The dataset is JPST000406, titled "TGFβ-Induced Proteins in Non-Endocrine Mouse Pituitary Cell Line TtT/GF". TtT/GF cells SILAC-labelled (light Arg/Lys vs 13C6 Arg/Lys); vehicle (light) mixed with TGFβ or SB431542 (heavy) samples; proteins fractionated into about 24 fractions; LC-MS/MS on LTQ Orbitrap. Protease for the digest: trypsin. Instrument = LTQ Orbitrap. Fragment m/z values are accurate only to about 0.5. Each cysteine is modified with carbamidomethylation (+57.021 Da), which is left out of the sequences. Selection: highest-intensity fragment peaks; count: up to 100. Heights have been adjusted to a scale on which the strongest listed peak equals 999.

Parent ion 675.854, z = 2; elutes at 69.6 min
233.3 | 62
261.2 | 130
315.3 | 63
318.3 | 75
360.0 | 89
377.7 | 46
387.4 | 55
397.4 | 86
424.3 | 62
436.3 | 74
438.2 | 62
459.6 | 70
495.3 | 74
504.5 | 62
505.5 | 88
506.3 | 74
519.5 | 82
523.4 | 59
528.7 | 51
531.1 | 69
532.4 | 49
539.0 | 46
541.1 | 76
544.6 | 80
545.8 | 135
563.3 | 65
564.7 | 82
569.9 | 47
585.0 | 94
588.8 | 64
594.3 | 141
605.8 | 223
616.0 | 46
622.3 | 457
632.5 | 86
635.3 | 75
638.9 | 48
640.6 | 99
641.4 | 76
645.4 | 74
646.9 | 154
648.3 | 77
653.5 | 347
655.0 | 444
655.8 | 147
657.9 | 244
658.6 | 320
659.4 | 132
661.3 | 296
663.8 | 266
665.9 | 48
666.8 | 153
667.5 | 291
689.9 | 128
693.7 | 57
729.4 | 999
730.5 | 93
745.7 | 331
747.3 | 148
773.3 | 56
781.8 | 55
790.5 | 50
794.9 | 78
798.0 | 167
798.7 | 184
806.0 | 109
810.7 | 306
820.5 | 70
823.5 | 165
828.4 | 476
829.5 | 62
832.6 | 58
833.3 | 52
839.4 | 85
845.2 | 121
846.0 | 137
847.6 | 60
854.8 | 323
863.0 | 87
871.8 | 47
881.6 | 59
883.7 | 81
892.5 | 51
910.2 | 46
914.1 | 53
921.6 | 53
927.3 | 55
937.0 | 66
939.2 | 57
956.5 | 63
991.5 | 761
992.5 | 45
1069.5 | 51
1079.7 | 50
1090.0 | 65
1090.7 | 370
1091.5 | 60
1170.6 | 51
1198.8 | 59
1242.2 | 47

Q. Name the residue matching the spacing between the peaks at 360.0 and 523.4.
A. The two peaks differ by 163.4; this matches tyrosine (Y), residue mass 163.1.

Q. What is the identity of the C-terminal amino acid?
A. K = lysine.

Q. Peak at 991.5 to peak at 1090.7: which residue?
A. The gap is 99.2, which matches valine (V), residue mass 99.1.

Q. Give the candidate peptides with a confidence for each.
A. FLVYVANFDEK[Label:13C(6)], 0.99

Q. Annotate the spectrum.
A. 233.3 a2 | 261.2 b2 | 360.0 b3 | 397.4 y3 | 495.3 a4 | 505.5 b4-H2O | 523.4 b4 | 545.8 y9²⁺ | 622.3 b5 | 658.6 y5 | 666.8 precursor-H2O²⁺ | 729.4 y6 | 730.5 y6 M+1 | 790.5 b7-NH3 | 828.4 y7 | 829.5 y7 M+1 | 991.5 y8 | 992.5 y8 M+1 | 1069.5 b9 | 1090.7 y9 | 1091.5 y9 M+1

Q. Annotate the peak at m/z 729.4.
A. It is y6 at m/z 729.4: the last 6 residues (ANFDEK), charge 1+.

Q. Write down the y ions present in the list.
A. y3, y5, y6, y7, y8 and y9.

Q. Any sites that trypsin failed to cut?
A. No.